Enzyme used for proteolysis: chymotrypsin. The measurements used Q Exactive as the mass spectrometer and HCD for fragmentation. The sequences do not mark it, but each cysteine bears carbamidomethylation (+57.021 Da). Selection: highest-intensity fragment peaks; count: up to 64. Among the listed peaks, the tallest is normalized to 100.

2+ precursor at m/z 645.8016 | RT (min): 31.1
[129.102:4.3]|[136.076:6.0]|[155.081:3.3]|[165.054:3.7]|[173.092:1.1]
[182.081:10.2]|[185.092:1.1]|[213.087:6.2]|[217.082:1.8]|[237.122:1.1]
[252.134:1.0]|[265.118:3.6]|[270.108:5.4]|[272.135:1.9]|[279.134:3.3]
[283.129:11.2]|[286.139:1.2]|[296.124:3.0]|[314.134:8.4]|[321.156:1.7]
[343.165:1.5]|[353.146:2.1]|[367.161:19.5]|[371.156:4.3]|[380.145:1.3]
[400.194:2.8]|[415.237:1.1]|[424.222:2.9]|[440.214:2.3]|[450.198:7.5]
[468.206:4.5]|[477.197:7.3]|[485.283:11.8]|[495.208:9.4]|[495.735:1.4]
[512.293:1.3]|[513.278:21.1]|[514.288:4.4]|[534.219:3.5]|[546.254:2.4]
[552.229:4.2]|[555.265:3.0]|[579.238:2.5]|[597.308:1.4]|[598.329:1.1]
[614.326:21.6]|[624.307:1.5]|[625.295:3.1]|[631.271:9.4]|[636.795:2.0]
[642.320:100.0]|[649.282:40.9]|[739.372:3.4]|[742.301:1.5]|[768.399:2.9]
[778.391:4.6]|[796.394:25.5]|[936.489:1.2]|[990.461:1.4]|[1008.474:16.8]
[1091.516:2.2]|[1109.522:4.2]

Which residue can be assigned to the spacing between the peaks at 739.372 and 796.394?
They sit 57.022 apart, and that matches glycine (G) (residue mass 57.021).

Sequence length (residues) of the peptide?
Residues: 12.

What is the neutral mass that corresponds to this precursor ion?
The calculation (m/z − 1.00728) × 2 returns 1289.589 Da.

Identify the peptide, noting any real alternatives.
RDAGIEPGPDTY [0.99]

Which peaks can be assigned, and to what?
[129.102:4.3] [unknown]|[136.076:6.0] [Imm-Y]|[155.081:3.3] [int. PG]|[165.054:3.7] [unknown]|[173.092:1.1] [unknown]
[182.081:10.2] [y1]|[185.092:1.1] [int. PD-CO]|[213.087:6.2] [int. PD]|[217.082:1.8] [int. DT]|[237.122:1.1] [unknown]
[252.134:1.0] [int. PGP]|[265.118:3.6] [y2-H2O]|[270.108:5.4] [int. GPD]|[272.135:1.9] [b2]|[279.134:3.3] [unknown]
[283.129:11.2] [y2]|[286.139:1.2] [unknown]|[296.124:3.0] [int. PDT-H2O]|[314.134:8.4] [int. PDT]|[321.156:1.7] [unknown]
[343.165:1.5] [unknown]|[353.146:2.1] [unknown]|[367.161:19.5] [int. PGPD]|[371.156:4.3] [int. GPDT]|[380.145:1.3] [y3-H2O]
[400.194:2.8] [b4]|[415.237:1.1] [unknown]|[424.222:2.9] [unknown]|[440.214:2.3] [unknown]|[450.198:7.5] [unknown]
[468.206:4.5] [int. PGPDT]|[477.197:7.3] [y4-H2O]|[485.283:11.8] [a5]|[495.208:9.4] [y4]|[495.735:1.4] [b10-H2O^2+]
[512.293:1.3] [unknown]|[513.278:21.1] [b5]|[514.288:4.4] [unknown]|[534.219:3.5] [y5-H2O]|[546.254:2.4] [b11-H2O^2+]
[552.229:4.2] [y5]|[555.265:3.0] [b11^2+]|[579.238:2.5] [unknown]|[597.308:1.4] [unknown]|[598.329:1.1] [unknown]
[614.326:21.6] [a6]|[624.307:1.5] [b6-H2O]|[625.295:3.1] [b6-NH3]|[631.271:9.4] [y6-H2O]|[636.795:2.0] [p-H2O^2+]
[642.320:100.0] [b6]|[649.282:40.9] [y6]|[739.372:3.4] [b7]|[742.301:1.5] [unknown]|[768.399:2.9] [a8]
[778.391:4.6] [b8-H2O]|[796.394:25.5] [b8]|[936.489:1.2] [unknown]|[990.461:1.4] [b10-H2O]|[1008.474:16.8] [b10]
[1091.516:2.2] [b11-H2O]|[1109.522:4.2] [b11]

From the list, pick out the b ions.
b2, b4, b5, b6, b7, b8, b10 and b11.

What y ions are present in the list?
y1, y2, y4, y5 and y6.

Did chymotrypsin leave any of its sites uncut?
No.

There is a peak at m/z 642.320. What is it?
At m/z 642.320 the ion is b6, which denotes the first 6 residues (RDAGIE), charge 1+.